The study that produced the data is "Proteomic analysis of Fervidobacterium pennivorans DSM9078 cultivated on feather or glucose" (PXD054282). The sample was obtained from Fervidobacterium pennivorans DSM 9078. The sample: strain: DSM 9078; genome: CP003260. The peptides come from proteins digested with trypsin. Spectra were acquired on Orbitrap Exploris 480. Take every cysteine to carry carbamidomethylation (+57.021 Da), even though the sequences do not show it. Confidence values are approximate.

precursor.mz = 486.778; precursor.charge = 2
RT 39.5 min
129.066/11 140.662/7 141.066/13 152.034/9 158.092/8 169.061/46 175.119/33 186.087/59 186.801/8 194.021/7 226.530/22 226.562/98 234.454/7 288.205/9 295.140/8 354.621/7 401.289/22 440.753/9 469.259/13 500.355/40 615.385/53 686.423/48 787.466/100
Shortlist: {"GQTADVLLR": 0.99}
Calculated monoisotopic mass: 971.5400 Da
Intensity explained: 66%
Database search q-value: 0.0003
Precursor neutral mass: 971.541 Da
Annotation:
mz,ion
175.119,y_1
288.205,y_2
401.289,y_3
500.355,y_4
615.385,y_5
686.423,y_6
787.466,y_7
186.087,b_2
169.061,b_2-NH3
158.092,a_2